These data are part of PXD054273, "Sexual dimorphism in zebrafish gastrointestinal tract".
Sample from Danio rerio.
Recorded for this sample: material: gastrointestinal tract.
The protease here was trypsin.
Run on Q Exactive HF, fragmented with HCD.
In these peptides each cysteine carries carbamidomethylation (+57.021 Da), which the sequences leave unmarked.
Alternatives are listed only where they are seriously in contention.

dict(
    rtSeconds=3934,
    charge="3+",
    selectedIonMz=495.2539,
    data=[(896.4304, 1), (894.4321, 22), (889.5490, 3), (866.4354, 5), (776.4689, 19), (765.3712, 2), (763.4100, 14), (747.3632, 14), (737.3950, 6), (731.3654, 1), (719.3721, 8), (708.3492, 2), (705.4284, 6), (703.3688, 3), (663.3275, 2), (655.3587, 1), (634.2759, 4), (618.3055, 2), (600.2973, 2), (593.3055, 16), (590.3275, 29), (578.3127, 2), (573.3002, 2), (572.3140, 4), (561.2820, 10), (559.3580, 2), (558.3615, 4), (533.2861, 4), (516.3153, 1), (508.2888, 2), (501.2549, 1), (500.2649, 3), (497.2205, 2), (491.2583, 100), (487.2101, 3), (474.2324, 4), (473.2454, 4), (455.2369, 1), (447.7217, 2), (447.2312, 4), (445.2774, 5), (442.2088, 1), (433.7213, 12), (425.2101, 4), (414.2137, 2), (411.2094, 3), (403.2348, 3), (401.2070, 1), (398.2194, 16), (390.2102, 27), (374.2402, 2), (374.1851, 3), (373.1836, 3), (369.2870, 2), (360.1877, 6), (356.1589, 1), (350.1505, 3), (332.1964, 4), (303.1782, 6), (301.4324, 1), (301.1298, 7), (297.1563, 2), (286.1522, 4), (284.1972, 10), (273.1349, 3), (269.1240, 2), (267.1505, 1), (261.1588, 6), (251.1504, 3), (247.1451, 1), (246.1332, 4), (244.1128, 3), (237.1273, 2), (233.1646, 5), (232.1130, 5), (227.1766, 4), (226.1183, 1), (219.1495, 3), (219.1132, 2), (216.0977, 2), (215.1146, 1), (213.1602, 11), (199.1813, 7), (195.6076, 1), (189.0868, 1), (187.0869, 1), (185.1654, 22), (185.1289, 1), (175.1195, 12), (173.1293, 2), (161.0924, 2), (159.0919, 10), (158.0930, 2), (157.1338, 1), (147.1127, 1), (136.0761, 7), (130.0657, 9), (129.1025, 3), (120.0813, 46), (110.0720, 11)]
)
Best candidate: FLHYWFVTSQR - 99%
Modified residues: none
Calculated mass: 1482.7408 Da
Backbone bonds with an ion: 9 of 10
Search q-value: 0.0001
Source protein: Carboxypeptidase (si:ch211-122f10.4, F1QYP6)
Location: 53-63
Species: Danio rerio
Residues the ladder does not order: F1-L2
Interpreted peaks: 491.2583 = y4, 120.0813 = imm. F, 590.3275 = y5, 390.2102 = y3, 894.4321 = b6, 398.2194 = b3, 747.3632 = b5, 175.1195 = y1, 110.0720 = imm. H, 159.0919 = imm. W, 561.2820 = b4, 719.3721 = a5, 301.1298 = int. HY, 136.0761 = imm. Y, 303.1782 = y2, 737.3950 = y6, 261.1588 = b2, 866.4354 = a6, 233.1646 = a2, 246.1332 = y4++, 473.2454 = y4-H2O, 634.2759 = int. HYWF, 572.3140 = y5-H2O, 474.2324 = y4-NH3, 533.2861 = a4, 286.1522 = y2-NH3, 251.1504 = int. LH, 374.1851 = b5++, 219.1495 = int. FV-CO, 273.1349 = int. HY-CO, 373.1836 = y3-NH3, 487.2101 = int. HYW, 350.1505 = int. YW, 216.0977 = int. SQ, 497.2205 = int. YWF, 447.7217 = b6++, 600.2973 = int. LHYW, 414.2137 = int. LHY, 158.0930 = y1-NH3, 161.0924 = int. TS-CO, 573.3002 = y5-NH3, 237.1273 = y4-H2O++, 189.0868 = int. TS, 247.1451 = int. FV, 195.6076 = y3++